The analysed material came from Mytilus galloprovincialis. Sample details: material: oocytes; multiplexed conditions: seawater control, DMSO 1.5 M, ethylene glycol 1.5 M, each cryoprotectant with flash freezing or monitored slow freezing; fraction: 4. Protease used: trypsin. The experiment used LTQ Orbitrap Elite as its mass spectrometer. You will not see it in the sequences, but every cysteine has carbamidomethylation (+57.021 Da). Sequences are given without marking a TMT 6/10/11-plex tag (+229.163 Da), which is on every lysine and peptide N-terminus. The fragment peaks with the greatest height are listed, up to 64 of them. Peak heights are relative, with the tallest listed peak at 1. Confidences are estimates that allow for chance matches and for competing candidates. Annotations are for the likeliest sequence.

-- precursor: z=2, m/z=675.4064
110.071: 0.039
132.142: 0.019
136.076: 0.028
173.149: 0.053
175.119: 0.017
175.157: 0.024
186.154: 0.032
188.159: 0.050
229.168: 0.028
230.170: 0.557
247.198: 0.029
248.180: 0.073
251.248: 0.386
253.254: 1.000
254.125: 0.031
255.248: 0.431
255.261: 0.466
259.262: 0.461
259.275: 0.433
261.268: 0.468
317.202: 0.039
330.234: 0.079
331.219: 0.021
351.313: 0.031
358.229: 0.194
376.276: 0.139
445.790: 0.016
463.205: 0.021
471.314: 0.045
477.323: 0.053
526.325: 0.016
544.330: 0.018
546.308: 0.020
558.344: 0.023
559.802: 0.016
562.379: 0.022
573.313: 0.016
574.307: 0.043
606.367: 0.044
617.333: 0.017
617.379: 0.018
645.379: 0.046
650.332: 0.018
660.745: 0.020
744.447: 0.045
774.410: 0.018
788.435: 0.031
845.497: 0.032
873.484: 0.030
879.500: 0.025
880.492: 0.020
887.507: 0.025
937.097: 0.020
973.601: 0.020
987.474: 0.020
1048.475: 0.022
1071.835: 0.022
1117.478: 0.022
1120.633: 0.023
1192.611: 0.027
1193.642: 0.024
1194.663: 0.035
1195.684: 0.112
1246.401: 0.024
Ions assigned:
- y1+, 376.28
- y2+, 477.32
- y3+, 606.37
- y6+, 879.50
- b1+, 358.23
- b2+, 471.31
- b3+, 558.34
- b4+, 645.38
- b5+, 744.45
- b6+, 873.48
- a1+, 330.23
- a4+, 617.38
- a6+, 845.50
- tag ion, 230.17
First choice: QISSVETK - probable, 90%
Mods: only the fixed ones | Theoretical neutral mass: 1348.7968 Da | Precursor error: +1.1 ppm | Intensity explained: 21% | Bonds covered: 7 of 7 | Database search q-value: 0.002 | Source protein: Structural maintenance of chromosomes protein (MGAL_10B028162, A0A8B6FDQ4) | Position in protein: 913-920 | Protein's organism: Mytilus galloprovincialis | Measured neutral mass: 1348.798 Da | Order not fixed by the main ion series: none